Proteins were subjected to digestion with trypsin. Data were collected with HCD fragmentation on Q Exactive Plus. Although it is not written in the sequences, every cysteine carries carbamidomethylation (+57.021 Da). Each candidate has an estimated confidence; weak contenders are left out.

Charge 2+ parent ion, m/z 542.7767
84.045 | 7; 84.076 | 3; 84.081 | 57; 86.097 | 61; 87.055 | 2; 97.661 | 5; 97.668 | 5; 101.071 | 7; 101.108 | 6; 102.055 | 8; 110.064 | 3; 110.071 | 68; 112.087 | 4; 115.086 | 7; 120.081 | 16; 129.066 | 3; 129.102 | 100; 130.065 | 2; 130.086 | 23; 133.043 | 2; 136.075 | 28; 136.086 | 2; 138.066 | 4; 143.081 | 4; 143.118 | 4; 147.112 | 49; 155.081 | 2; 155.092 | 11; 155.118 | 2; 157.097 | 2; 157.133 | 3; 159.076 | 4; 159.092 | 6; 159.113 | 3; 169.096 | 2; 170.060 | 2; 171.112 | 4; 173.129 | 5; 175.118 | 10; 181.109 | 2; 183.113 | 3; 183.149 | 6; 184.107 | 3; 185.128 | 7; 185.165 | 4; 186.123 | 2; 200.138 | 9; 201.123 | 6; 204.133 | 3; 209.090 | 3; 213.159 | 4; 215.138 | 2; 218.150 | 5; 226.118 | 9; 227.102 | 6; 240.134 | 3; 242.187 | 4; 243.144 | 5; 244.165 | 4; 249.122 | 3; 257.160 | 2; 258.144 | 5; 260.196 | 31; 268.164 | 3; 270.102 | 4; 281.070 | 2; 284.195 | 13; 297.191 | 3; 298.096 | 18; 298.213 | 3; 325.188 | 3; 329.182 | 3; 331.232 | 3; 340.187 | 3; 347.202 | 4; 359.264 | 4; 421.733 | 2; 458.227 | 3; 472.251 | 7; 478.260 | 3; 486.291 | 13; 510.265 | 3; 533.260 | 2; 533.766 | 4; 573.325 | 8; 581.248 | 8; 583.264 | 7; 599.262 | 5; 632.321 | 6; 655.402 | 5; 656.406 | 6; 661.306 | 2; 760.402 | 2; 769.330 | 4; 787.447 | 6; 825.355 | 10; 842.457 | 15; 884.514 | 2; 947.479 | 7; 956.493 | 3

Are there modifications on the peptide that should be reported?
Nope.

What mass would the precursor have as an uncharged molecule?
Result 1083.539 Da; calc: (m/z − 1.00728) × 2.

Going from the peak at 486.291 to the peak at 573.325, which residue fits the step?
The observed gap, 87.034, agrees with the residue mass of serine (S), 87.032.

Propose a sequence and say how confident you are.
HCTISPELK (secure, 99%)

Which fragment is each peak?
y1 (147.11); y2 (260.20); y4 (486.29); y5 (573.33); y7 (787.45); y8 (947.48); b2 (298.10); b5 (599.26); b7 (825.36); y1-18 (129.10); y1-17 (130.09); y2-18 (242.19); b5-18 (581.25); a2 (270.10); p-18^2 (533.77); int(PEL) (340.19); Imm-E-18 (84.05); Imm-K-17 (84.08); Imm-L/I (86.10); Imm-K (101.11); Imm-E (102.06); Imm-H (110.07); Imm-C(cam) (133.04)